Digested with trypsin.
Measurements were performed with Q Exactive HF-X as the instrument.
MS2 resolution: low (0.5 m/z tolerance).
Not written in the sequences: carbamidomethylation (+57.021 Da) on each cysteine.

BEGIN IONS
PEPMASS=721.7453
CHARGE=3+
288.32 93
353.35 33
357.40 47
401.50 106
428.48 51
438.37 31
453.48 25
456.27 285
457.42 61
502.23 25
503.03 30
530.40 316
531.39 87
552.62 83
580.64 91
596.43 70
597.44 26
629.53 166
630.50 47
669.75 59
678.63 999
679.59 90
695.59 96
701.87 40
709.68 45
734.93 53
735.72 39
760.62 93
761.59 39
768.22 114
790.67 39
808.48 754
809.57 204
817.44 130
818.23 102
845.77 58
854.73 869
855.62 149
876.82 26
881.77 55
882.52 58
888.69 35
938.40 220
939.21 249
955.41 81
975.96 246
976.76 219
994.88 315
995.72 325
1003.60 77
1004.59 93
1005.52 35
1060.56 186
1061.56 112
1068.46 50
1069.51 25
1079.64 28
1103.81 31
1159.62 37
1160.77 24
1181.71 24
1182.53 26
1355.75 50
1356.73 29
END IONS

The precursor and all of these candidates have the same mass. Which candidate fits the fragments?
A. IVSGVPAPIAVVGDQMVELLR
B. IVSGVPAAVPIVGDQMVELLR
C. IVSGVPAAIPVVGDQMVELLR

Option C: IVSGVPAAIPVVGDQMVELLR. Match counts for b and y ions: 18 for A, 20 for B and 22 for C.

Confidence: very high
Fragment ions: 288.32 = y2, 357.40 = b4, 401.50 = y3, 438.37 = b5-H2O, 453.48 = b10^2+, 456.27 = b5, 457.42 = b5 isotope, 530.40 = y4, 531.39 = y4 isotope, 552.62 = b12^2+, 580.64 = y10^2+, 596.43 = a7, 629.53 = y5, 630.50 = y5 isotope, 678.63 = y12^2+, 695.59 = b8, 734.93 = y13^2+, 760.62 = y6, 761.59 = y6 isotope, 768.22 = b16^2+, 790.67 = b9-H2O, 808.48 = b9, 809.57 = b9 isotope, 817.44 = b17^2+, 854.73 = y16^2+, 888.69 = y7, 938.40 = b19^2+, 975.96 = y19^2+, 994.88 = b20^2+, 1003.60 = y8, 1004.59 = b11, 1005.52 = b11 isotope, 1060.56 = y9, 1061.56 = y9 isotope, 1103.81 = b12, 1159.62 = y10, 1355.75 = y12, 1356.73 = y12 isotope